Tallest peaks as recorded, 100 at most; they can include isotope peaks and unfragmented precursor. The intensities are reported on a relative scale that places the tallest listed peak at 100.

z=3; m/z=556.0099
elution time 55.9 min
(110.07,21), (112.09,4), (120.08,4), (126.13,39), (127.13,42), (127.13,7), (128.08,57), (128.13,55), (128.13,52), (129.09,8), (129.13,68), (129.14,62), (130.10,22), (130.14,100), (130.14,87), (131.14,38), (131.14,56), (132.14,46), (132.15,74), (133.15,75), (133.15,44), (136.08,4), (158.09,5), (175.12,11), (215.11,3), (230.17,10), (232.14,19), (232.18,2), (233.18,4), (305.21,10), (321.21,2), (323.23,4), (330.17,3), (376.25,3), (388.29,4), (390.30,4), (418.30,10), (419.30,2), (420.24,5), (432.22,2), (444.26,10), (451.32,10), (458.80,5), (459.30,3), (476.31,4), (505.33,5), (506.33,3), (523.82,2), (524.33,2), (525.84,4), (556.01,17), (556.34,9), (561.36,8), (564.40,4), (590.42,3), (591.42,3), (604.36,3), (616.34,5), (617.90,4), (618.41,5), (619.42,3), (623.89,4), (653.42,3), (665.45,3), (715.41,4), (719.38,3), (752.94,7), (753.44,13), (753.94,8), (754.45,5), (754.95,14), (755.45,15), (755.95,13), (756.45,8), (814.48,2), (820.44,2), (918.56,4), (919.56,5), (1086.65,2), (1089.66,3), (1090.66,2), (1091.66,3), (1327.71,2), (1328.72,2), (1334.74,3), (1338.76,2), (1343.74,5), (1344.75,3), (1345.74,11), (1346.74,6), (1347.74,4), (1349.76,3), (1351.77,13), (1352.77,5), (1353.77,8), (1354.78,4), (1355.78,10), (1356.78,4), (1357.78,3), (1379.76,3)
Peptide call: [TMTpro]-DK[TMTpro]VVALAEGR
Est. probability: 99%
Modified residues: a TMTpro tag on the N-terminus and a TMTpro tag on K2
Elemental formula: C61[13C]14H130N16[15N]4O21
Calculated monoisotopic mass: 1665.0070 Da
Precursor mass error: +0.5 ppm
Explained intensity: 69%
Backbone bonds with an ion: 9 of 9
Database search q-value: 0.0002
Taxon: Homo sapiens
Stretches of unproven order: none
Matched peaks:
  112.09 Imm-R-NH3
  126.13 tag reporter
  127.13 tag reporter
  127.13 tag reporter
  128.13 tag reporter
  128.13 tag reporter
  129.13 tag reporter
  129.14 tag reporter
  130.14 tag reporter
  130.14 tag reporter
  131.14 tag reporter
  131.14 tag reporter
  132.14 tag reporter
  132.15 tag reporter
  133.15 tag reporter
  133.15 tag reporter
  158.09 y1-NH3
  175.12 y1
  215.11 y2-NH3
  232.14 y2
  305.21 cleaved tag
  420.24 b1
  432.22 y4
  476.31 b3^2
  525.84 b4^2
  556.01 parent^3
  556.34 parent^3 13C
  561.36 b5^2
  616.34 y6
  617.90 b6^2
  623.89 y9^2
  653.42 b7^2
  715.41 y7
  814.48 y8

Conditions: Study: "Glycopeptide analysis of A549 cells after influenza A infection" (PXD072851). Cells lysed in strong lysis buffer, trypsin digestion, TMT labelling, glycopeptide enrichment with phenylboronic acid beads (glyco proteome), off-line pre-fractionation, nano-LC-MS/MS on Orbitrap (Q Exactive Plus / Exploris 480). Conditions of this sample: organism: Homo sapiens; influenza A virus; strain: A549; material: cells; fraction: F14. The proteins had been digested by trypsin. Fragmentation used: HCD.